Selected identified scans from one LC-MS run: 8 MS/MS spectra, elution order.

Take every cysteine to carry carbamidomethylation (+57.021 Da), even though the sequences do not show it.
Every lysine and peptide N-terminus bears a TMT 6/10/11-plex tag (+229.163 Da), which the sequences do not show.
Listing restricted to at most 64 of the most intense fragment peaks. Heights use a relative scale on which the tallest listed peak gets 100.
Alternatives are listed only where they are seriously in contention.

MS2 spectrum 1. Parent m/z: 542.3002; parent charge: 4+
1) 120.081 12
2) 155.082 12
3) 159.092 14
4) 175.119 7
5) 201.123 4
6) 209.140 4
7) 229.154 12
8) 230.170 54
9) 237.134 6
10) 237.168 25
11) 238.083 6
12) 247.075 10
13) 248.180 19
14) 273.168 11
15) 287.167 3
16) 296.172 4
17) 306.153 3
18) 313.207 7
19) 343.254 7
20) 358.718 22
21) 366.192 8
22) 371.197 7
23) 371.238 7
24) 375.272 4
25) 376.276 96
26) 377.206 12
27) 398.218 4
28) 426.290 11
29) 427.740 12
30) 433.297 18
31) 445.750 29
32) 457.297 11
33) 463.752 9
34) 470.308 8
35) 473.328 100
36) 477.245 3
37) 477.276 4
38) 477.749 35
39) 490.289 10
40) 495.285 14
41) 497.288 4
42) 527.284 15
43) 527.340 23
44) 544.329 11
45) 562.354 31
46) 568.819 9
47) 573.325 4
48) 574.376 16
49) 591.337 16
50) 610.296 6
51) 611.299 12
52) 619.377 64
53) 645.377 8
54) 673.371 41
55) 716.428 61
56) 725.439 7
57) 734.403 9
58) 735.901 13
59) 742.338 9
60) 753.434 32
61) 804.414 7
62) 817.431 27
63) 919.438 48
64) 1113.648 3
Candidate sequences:
1. M[+15.9949]LTPEHVFIHPGWK, probable
Cleavages seen: 10 of 13
From protein: Complement C1s subcomponent (C1S, P09871)
Precursor neutral mass: 2165.172 Da
Annotation: 120.081 -> Imm-F | 159.092 -> Imm-W | 230.170 -> intact tag | 273.168 -> y2-NH3^2 | 358.718 -> y4^2 | 376.276 -> y1 | 377.206 -> b1 | 398.218 -> internal FIH | 426.290 -> b2-CH4SO | 477.749 -> b6^2 | 490.289 -> b2 | 497.288 -> internal HVFI | 527.284 -> b7^2 | 527.340 -> b3-CH4SO | 562.354 -> y2 | 573.325 -> b3-H2O | 591.337 -> b3 | 610.296 -> internal PEHVF | 619.377 -> y3 | 716.428 -> y4 | 753.434 -> b5-CH4SO | 817.431 -> b5 | 1113.648 -> y7

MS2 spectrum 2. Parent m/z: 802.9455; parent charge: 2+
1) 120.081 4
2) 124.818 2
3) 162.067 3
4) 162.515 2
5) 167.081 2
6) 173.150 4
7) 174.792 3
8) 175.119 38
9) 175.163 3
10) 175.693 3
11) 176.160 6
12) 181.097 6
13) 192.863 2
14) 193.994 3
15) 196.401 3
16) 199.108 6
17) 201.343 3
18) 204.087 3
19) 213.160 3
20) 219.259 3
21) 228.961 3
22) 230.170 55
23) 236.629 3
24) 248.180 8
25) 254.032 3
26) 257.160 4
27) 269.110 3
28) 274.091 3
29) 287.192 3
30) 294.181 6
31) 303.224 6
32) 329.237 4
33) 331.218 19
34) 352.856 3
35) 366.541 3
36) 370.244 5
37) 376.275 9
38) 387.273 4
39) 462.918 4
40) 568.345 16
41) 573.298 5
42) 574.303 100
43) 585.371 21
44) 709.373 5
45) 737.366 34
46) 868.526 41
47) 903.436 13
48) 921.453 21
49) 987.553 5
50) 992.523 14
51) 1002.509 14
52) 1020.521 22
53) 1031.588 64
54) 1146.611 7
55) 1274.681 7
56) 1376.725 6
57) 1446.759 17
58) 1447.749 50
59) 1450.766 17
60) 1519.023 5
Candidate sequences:
1. TQDYPSVPTLVR, confident
Cleavages seen: 8 of 11
From protein: Integrin beta-4 (ITGB4, P16144)
Precursor neutral mass: 1603.876 Da
Annotation: 175.119 -> y1 | 181.097 -> internal PT-H2O | 199.108 -> internal PT | 213.160 -> internal LV | 230.170 -> intact tag | 257.160 -> y2-NH3 | 303.224 -> a1 | 331.218 -> b1 | 370.244 -> y3-NH3 | 387.273 -> y3 | 568.345 -> y5-NH3 | 574.303 -> b3 | 585.371 -> y5 | 709.373 -> a4 | 737.366 -> b4 | 868.526 -> y8 | 903.436 -> b6-H2O | 921.453 -> b6 | 992.523 -> a7 | 1002.509 -> b7-H2O | 1020.521 -> b7 | 1031.588 -> y9 | 1146.611 -> y10 | 1274.681 -> y11

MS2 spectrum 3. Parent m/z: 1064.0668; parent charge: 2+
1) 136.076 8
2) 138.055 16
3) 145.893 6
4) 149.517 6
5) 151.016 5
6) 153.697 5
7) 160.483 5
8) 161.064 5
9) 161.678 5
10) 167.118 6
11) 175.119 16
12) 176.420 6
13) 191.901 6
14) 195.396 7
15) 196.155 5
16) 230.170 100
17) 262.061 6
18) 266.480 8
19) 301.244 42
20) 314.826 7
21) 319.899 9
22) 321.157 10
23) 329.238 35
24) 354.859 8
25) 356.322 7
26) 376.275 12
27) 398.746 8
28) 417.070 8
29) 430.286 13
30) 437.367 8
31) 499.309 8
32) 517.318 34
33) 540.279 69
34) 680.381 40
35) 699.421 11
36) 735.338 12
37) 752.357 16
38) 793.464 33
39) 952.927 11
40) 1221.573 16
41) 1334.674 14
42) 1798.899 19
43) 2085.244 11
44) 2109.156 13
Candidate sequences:
1. VTSYIINNLQPDTTYR, confident
Cleavages seen: 9 of 15
From protein: Fibronectin type-III domain-containing protein 3A (FNDC3A, Q9Y2H6)
Precursor neutral mass: 2126.119 Da
Annotation: 136.076 -> Imm-Y | 175.119 -> y1 | 230.170 -> intact tag | 301.244 -> a1 | 321.157 -> y2-NH3 | 329.238 -> b1 | 430.286 -> b2 | 499.309 -> b3-H2O | 517.318 -> b3 | 540.279 -> y4 | 680.381 -> b4 | 735.338 -> y6-NH3 | 752.357 -> y6 | 793.464 -> b5 | 1221.573 -> y10 | 1334.674 -> y11 | 1798.899 -> y15

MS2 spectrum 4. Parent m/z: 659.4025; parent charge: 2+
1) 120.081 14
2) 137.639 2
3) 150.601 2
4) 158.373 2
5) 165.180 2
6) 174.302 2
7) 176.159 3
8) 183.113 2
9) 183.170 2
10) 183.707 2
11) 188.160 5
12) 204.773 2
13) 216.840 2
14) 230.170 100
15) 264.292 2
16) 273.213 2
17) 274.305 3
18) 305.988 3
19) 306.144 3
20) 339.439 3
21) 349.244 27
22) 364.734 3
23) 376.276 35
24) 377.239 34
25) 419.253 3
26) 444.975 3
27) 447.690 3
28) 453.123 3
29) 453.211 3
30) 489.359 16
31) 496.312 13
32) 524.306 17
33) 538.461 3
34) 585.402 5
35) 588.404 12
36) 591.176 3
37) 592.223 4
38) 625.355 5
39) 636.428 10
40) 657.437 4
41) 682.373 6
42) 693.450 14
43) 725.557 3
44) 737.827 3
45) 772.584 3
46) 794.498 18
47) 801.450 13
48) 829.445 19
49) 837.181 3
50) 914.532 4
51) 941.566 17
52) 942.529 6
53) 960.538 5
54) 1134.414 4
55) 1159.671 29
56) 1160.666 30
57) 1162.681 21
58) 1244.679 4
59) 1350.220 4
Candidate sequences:
1. FFTGFLK, confident
Cleavages seen: 6 of 6
From protein: Beta-1,3-galactosyltransferase 5 (B3GALT5, Q9Y2C3)
Precursor neutral mass: 1316.790 Da
Annotation: 120.081 -> Imm-F | 230.170 -> intact tag | 306.144 -> internal FTG | 349.244 -> a1 | 376.276 -> y1 | 377.239 -> b1 | 453.211 -> internal FTGF | 489.359 -> y2 | 496.312 -> a2 | 524.306 -> b2 | 625.355 -> b3 | 636.428 -> y3 | 682.373 -> b4 | 693.450 -> y4 | 794.498 -> y5 | 801.450 -> a5 | 829.445 -> b5 | 914.532 -> a6 | 941.566 -> y6 | 942.529 -> b6

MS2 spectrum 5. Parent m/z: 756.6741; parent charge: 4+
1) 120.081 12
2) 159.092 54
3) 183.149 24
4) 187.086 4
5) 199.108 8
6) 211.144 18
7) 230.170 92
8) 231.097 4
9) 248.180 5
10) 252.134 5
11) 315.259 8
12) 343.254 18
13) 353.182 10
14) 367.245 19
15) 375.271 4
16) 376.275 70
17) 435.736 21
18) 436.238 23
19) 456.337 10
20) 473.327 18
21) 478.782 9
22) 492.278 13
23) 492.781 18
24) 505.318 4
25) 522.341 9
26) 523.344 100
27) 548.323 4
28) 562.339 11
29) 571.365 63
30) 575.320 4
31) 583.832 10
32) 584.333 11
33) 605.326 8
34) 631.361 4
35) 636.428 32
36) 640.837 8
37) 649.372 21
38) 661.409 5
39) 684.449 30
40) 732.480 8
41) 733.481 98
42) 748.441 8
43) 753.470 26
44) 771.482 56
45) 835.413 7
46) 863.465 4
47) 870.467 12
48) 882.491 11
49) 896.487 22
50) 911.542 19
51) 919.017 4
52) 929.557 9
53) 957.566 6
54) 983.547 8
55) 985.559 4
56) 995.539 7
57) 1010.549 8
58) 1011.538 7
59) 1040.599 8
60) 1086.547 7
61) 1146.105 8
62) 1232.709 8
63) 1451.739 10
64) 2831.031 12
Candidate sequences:
1. LLDLSWTESCKPTATEPLFK, confident
Cleavages seen: 14 of 19
From protein: Protein mono-ADP-ribosyltransferase PARP4 (PARP4, Q9UKK3)
Precursor neutral mass: 3022.667 Da
Annotation: 120.081 -> Imm-F | 159.092 -> Imm-W | 183.149 -> internal PL-CO | 199.108 -> internal PT | 211.144 -> internal PL | 230.170 -> intact tag | 231.097 -> internal TE | 315.259 -> a1 | 343.254 -> b1 | 367.245 -> y4^2 | 376.275 -> y1 | 456.337 -> b2 | 523.344 -> y2 | 571.365 -> b3 | 605.326 -> internal SCK | 636.428 -> y3 | 684.449 -> b4 | 733.481 -> y4 | 753.470 -> b5-H2O | 771.482 -> b5 | 896.487 -> b11^2 | 919.017 -> y12^2 | 957.566 -> b6 | 983.547 -> y13^2 | 995.539 -> b13^2 | 1040.599 -> b7-H2O | 1146.105 -> b16^2 | 1232.709 -> y9
Likely interfering peptide: HFLENLVTAFDVGSEK (3+, m/z 755.42): 505.318 -> y2 | 649.372 -> y4 | 748.441 -> y5 | 863.465 -> y6 | 870.467 -> b5

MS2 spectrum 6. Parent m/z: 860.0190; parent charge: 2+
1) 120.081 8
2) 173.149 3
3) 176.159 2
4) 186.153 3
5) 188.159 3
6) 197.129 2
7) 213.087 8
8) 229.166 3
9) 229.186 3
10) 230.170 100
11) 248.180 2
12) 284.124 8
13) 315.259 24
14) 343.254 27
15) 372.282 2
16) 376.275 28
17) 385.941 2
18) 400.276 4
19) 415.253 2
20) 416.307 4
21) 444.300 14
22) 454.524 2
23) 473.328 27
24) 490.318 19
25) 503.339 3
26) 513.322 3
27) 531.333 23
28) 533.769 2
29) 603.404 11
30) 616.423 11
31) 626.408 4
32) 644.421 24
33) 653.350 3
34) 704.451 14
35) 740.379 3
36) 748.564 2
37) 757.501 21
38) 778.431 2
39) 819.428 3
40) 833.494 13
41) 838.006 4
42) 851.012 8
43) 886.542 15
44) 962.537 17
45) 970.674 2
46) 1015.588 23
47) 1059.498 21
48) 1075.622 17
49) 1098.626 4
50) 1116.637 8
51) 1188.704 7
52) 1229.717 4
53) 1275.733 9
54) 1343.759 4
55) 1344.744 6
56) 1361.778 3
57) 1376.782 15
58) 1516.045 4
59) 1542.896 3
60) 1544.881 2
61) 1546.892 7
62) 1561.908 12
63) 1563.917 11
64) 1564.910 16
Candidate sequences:
1. LTSLLEETLNK, confident
Cleavages seen: 10 of 10
From protein: Nuclear receptor-binding protein (NRBP1, Q9UHY1)
Precursor neutral mass: 1718.023 Da
Annotation: 230.170 -> intact tag | 315.259 -> a1 | 343.254 -> b1 | 376.275 -> y1 | 415.253 -> internal TSLL | 416.307 -> a2 | 444.300 -> b2 | 490.318 -> y2 | 503.339 -> a3 | 513.322 -> b3-H2O | 531.333 -> b3 | 603.404 -> y3 | 616.423 -> a4 | 626.408 -> b4-H2O | 644.421 -> b4 | 704.451 -> y4 | 757.501 -> b5 | 833.494 -> y5 | 851.012 -> parent-H2O^2 | 886.542 -> b6 | 962.537 -> y6 | 1015.588 -> b7 | 1075.622 -> y7 | 1098.626 -> b8-H2O | 1116.637 -> b8 | 1188.704 -> y8 | 1229.717 -> b9 | 1275.733 -> y9 | 1343.759 -> b10 | 1376.782 -> y10

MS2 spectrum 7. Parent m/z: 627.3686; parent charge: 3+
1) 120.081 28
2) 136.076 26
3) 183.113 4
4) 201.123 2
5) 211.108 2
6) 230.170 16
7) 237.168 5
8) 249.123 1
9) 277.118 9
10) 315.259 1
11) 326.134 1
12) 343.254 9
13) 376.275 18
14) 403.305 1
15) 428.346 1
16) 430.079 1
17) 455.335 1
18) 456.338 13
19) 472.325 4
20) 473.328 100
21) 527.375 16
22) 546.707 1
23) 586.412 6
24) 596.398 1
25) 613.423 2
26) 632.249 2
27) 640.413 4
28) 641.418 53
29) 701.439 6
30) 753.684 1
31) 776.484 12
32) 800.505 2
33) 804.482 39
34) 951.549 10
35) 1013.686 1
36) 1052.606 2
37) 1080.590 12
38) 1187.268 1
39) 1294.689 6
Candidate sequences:
1. LLANYFEVDIPK, confident
Cleavages seen: 11 of 11
From protein: Protein argonaute-1 (AGO1, Q9UL18)
Precursor neutral mass: 1879.084 Da
Annotation: 120.081 -> Imm-F | 136.076 -> Imm-Y | 230.170 -> intact tag | 237.168 -> y2^2 | 249.123 -> internal FE-CO | 277.118 -> internal FE | 315.259 -> a1 | 343.254 -> b1 | 376.275 -> y1 | 428.346 -> a2 | 456.338 -> b2 | 473.328 -> y2 | 527.375 -> b3 | 586.412 -> y3 | 613.423 -> a4 | 641.418 -> b4 | 701.439 -> y4 | 776.484 -> a5 | 800.505 -> y5 | 804.482 -> b5 | 951.549 -> b6 | 1080.590 -> b7 | 1294.689 -> b9

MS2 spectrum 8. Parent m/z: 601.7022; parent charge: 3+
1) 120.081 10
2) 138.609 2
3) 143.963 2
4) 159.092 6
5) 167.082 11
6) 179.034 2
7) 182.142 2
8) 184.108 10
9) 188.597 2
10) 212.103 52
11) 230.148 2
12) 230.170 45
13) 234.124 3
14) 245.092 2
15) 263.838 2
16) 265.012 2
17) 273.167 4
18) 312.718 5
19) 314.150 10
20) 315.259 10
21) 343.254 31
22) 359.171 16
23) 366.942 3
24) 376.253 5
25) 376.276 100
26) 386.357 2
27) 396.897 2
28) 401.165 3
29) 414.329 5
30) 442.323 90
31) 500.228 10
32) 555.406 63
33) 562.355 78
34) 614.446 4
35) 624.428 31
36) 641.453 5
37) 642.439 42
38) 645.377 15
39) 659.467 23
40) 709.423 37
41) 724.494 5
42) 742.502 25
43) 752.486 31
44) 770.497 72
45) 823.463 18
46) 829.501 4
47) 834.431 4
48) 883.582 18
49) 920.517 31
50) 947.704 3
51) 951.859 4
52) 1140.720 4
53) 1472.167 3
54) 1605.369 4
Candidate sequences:
1. LVLSQLPNFWK, confident
Cleavages seen: 10 of 10
From protein: Exocyst complex component 2 (EXOC2, Q96KP1)
Precursor neutral mass: 1802.085 Da
Annotation: 120.081 -> Imm-F | 159.092 -> Imm-W | 184.108 -> internal PN-CO | 212.103 -> internal PN | 230.170 -> intact tag | 273.167 -> y2-NH3^2 | 315.259 -> a1 | 343.254 -> b1 | 359.171 -> internal PNF | 376.276 -> y1 | 414.329 -> a2 | 442.323 -> b2 | 555.406 -> b3 | 562.355 -> y2 | 614.446 -> a4 | 624.428 -> b4-H2O | 642.439 -> b4 | 709.423 -> y3 | 742.502 -> a5 | 752.486 -> b5-H2O | 770.497 -> b5 | 823.463 -> y4 | 883.582 -> b6 | 920.517 -> y5

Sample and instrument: Organism of origin: Homo sapiens. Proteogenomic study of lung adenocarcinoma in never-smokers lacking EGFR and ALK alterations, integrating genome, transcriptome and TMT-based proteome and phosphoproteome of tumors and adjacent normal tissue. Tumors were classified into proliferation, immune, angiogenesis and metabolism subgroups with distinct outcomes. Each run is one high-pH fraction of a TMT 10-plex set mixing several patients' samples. Conditions of this sample: material: lung tissue; clinical group: never-smoker lung adenocarcinoma without EGFR or ALK alteration; extract: tryptic peptides, high-pH reversed-phase fraction, global proteome; fraction: 12. The sample was digested using trypsin. Recorded with HCD fragmentation (instrument: Q Exactive).